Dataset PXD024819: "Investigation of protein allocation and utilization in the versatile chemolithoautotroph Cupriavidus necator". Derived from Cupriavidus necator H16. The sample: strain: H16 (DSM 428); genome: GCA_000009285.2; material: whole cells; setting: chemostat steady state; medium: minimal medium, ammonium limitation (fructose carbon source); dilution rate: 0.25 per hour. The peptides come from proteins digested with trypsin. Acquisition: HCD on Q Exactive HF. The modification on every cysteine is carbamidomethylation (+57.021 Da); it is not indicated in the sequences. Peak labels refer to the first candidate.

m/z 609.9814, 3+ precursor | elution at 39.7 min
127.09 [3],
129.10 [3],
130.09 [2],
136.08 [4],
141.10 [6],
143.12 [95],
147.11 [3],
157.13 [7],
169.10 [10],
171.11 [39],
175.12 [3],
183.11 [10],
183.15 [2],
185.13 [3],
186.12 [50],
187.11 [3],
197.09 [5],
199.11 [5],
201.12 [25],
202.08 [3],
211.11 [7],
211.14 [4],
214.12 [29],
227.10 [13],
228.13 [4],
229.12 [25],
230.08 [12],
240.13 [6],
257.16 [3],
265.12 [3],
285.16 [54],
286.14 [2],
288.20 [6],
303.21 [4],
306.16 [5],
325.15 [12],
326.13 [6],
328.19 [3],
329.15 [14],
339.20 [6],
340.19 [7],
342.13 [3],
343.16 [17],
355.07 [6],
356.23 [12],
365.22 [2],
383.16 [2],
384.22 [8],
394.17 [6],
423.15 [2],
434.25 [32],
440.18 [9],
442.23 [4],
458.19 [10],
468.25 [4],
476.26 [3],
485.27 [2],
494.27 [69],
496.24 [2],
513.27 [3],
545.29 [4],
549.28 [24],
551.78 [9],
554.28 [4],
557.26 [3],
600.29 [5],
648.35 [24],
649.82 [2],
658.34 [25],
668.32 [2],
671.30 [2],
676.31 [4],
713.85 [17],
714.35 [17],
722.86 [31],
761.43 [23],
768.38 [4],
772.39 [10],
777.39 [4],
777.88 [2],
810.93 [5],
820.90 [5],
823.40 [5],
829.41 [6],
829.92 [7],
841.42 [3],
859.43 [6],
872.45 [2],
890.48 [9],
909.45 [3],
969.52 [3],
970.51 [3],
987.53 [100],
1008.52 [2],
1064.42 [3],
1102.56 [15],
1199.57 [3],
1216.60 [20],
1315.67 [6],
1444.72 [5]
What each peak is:
ion	m/z
y1+ +K	147.11
y2+ +R	303.21
y3+ +M	434.25
y4+ +D	549.28
y5+ +V	648.35
y6+ +L	761.43
y7+ +E	890.48
y8+ +P	987.53
y8++	494.27
y9+ +D	1102.56
y9++	551.78
y10+ +N	1216.60
y11+ +V	1315.67
y11++	658.34
y12+ +E	1444.72
y12++	722.86
y13++ +V	772.39
y14++ +N	829.41
b2+ +GL	171.11
b3+ +N	285.16
b4+ +V	384.22
b5+ +E	513.27
y1-H2O+	129.10
y1-NH3+	130.09
y8-H2O+	969.52
y8-H2O++	485.27
y10-NH3+	1199.57
y10-NH3++	600.29
y11-NH3++	649.82
y12-H2O++	713.85
y14-NH3++	820.90
b5-NH3+	496.24
a2+	143.12
a3+	257.16
a4+	356.23
int(NV-CO)	186.12
int(PE-CO)	199.11
int(VE-CO)	201.12
int(ND-CO)	202.08
int(VE-H2O)	211.11
int(NV)	214.12
int(PE)	227.10
int(LN)	228.13
int(VE)	229.12
int(ND)	230.08
int(NVE-H2O)	325.15
int(VEV)	328.19
int(VND)	329.15
int(PEL)	340.19
int(DPE)	342.13
int(NVE)	343.16
int(NVEV)	442.23
int(EVND)	458.19
int(PELVD)	554.28
y12-H2O++ isotope	714.35
y14++ isotope	829.92
First choice: GLNVEVNDPELVDMRK, high, 99%
PTMs: none | Chemical formula: C77H130N22O27S | Calculated monoisotopic mass: 1826.9196 Da | Cleavages seen: 14 of 15 | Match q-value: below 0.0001 | Protein match: NAD-reducing hydrogenase HoxS subunit gamma (hoxU, P22318) | Taxon: Cupriavidus necator | Order not shown by the fragments: G1-L2